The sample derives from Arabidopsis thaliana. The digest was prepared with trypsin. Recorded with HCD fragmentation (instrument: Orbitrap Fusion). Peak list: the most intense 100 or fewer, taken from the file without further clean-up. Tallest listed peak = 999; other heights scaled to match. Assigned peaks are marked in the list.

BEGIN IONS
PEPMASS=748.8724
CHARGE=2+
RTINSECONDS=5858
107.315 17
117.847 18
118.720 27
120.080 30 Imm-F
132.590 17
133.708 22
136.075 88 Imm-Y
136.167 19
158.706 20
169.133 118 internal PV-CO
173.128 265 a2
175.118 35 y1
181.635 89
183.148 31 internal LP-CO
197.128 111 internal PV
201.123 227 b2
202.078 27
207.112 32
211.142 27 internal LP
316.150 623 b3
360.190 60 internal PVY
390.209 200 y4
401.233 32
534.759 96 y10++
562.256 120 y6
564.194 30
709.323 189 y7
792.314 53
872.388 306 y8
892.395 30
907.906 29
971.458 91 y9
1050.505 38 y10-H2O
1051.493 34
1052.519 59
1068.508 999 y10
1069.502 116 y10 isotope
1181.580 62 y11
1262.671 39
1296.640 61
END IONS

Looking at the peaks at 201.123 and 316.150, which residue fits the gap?
It works out to 115.027, which fits aspartate (D) (residue mass 115.027).

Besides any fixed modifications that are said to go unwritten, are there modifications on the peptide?
No, none.

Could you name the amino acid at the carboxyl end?
Arginine, i.e. R.

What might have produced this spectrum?
SLDLPVYFGDAGSR
Confidence in the match: confident

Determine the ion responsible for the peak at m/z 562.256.
Peak m/z 562.256 -> y6: the last 6 residues (GDAGSR), charge 1+.